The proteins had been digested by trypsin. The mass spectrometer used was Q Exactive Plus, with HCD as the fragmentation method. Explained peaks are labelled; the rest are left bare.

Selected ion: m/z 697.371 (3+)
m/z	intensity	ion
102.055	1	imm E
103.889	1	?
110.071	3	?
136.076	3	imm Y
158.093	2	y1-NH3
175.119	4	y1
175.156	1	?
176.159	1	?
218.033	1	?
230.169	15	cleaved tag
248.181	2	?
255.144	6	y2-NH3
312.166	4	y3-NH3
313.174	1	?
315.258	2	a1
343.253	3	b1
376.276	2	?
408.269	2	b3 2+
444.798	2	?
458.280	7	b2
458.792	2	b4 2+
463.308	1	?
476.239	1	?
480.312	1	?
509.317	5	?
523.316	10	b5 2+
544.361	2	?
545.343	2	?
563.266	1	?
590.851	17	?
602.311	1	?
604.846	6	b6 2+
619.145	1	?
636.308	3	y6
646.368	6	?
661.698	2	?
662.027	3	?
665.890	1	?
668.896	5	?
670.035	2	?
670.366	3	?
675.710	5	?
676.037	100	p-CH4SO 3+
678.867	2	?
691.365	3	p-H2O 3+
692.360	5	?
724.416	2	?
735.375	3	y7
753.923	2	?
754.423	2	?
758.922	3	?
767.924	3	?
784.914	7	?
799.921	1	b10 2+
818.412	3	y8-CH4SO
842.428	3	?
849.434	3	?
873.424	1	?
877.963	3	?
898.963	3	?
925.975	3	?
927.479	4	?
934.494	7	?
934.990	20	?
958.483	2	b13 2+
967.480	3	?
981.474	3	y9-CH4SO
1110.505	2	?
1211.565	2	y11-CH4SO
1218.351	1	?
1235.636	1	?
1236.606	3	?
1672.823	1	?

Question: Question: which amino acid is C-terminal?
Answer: That is arginine (R).

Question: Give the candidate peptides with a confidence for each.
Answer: (+229.16)-IDK(+229.16)TEYM(+15.99)VGSYGPR (high)

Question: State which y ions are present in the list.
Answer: y1, y6 and y7.

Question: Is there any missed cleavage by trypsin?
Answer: Yes, 1: after K3.

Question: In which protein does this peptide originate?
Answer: Rho GDP-dissociation inhibitor 1 (ARHGDIA, F1P3P3), residues 139 to 152.

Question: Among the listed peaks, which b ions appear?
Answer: b1, b2, b3, b4, b5, b6, b10 and b13.